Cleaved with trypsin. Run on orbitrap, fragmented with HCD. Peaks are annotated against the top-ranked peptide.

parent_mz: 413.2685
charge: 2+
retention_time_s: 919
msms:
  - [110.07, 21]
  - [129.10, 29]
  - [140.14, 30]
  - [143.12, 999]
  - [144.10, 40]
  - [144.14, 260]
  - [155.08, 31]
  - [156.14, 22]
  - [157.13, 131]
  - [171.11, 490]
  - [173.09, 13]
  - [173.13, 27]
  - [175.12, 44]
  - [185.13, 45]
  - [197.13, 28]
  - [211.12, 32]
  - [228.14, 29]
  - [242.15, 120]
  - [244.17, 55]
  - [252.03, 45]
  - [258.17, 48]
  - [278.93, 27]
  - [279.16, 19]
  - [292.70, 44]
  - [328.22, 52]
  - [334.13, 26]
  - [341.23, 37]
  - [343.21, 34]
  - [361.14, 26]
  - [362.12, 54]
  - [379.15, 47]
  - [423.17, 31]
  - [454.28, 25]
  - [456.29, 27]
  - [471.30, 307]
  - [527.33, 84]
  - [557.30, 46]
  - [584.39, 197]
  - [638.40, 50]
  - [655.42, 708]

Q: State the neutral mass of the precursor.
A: The expression (m/z − 1.00728) × 2 evaluates to 824.522 Da.

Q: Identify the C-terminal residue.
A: That is lysine (K).

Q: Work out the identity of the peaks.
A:
ion	m/z
y2 +PK	244.17
y4 +AR	471.30
y5 +I	584.39
y5(2+)	292.70
y6 +A	655.42
y6(2+)	328.22
b2 +AV	171.11
b3 +A	242.15
y1-18	129.10
y4-17	454.28
y6-17	638.40
a2	143.12
int AI-28	157.13
int AI	185.13
int AR	228.14
int IAR	341.23

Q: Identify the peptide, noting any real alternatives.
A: AVAIARPK, 0.90 or AVALARPK, 0.05
These differ only by I and L, which have the same mass.

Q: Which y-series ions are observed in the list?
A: y2, y4, y5 and y6.

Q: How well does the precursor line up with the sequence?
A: Theory gives m/z 413.2689; the error is then -0.9 ppm.

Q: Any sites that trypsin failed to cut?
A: None.